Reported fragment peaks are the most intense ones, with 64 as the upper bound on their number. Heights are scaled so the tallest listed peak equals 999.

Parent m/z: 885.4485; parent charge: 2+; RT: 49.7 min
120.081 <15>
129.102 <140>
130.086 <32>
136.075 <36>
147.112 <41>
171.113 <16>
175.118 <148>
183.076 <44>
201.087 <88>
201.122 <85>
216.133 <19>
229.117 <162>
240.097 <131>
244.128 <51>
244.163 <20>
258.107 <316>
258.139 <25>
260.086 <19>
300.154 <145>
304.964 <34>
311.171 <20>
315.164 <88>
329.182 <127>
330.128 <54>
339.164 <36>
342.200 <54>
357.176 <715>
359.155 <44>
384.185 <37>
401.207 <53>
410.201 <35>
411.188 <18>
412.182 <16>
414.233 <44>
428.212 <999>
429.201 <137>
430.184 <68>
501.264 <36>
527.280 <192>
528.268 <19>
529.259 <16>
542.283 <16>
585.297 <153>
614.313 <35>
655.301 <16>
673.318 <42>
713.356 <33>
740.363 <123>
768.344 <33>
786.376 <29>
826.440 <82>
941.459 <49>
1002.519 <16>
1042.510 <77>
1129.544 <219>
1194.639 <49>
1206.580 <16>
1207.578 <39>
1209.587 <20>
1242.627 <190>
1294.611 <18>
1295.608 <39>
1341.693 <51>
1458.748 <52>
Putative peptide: VEAEVLSTDIQPSPER (99%)
Mods: none; Elemental formula: C75H124N20O29; Theoretical neutral mass: 1768.8843 Da; Precursor mass error: -1.1 ppm; Backbone bonds with an ion: 11 of 15; Protein: Lysine-specific demethylase 5A (Kdm5a, Q3UXZ9); Position in protein: 192-207; Taxon: Mus musculus; Measured neutral mass: 1768.882 Da
Ions assigned:
y1 +R: 175.118
y5: 585.297
y6 +Q: 713.356
y7 +I: 826.440
y8 +D: 941.459
y9 +T: 1042.510
y10 +S: 1129.544
y11 +L: 1242.627
y12 +V: 1341.693
b2 +VE: 229.117
b3 +A: 300.154
b4 +E: 429.201
b5 +V: 528.268
y3-NH3: 384.185
b4-H2O: 411.188
a2: 201.122
int EAE: 330.128
int EVL: 342.200
int DIQ: 357.176
int QPSP: 410.201

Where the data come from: Sampled organism(s): Mus musculus. Proteomic profiling of mouse male germ cells isolated at nine sub-stages of spermatogenesis, from spermatogonia through meiosis to round spermatids. Each sample's peptides were split into five high-pH fractions and each fraction was analysed three times. The protease used was trypsin. Setup: Q Exactive HF, HCD.